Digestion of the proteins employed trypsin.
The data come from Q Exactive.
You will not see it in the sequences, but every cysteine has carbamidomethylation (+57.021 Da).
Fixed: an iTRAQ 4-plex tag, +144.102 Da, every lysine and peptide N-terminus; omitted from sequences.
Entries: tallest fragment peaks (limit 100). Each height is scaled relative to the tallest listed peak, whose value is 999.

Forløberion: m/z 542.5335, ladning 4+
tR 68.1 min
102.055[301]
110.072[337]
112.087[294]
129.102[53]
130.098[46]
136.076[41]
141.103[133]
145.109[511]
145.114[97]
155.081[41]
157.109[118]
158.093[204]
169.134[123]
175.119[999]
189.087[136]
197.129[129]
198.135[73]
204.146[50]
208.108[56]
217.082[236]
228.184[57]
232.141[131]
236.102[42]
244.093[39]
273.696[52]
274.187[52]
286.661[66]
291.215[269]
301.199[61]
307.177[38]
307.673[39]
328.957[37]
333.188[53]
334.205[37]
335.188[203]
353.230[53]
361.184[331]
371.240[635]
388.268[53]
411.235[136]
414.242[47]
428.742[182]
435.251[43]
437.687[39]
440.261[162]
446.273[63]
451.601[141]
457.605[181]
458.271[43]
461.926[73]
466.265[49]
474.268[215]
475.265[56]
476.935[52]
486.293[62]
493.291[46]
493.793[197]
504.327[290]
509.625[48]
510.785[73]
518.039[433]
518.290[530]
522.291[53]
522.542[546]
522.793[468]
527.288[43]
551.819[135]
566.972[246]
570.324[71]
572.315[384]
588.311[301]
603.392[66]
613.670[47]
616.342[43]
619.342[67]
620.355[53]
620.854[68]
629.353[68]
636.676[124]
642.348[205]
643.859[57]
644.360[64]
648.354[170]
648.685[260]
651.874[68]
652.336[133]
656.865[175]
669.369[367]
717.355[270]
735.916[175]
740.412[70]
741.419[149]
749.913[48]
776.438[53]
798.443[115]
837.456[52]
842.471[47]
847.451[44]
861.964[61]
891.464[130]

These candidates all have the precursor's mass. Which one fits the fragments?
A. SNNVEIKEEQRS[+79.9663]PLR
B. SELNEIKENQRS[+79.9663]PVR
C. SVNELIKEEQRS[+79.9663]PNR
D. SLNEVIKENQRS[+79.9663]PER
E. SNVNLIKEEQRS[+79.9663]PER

SELNEIKENQRS[+79.9663]PVR, listed as B. A count of matched b and y ions gives 2 for A, 10 for B, 3 for C, 3 for D and 2 for E.

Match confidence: 99%
Explained peaks:
y1: 175.119
y3: 371.240
prec-H3PO4⁴⁺+i: 518.290
whole tag: 145.109
prec-H3PO4⁴⁺: 518.039
b2: 361.184
imm(E): 102.055
b4: 588.311
imm(R-NH3): 112.087
b5: 717.355
b3: 474.268
y1-NH3: 158.093
y4-H3PO4: 440.261
y11-H3PO4²⁺: 741.419
b7²⁺: 551.819
b1: 232.141
y1-H2O: 157.109
y12-H3PO4²⁺: 798.443
y9-H3PO4²⁺+i: 620.854
a3: 446.273
y3-H2O: 353.230
a2: 333.188
y9-H3PO4²⁺: 620.355
y2: 274.187
a1: 204.146
b8²⁺: 616.342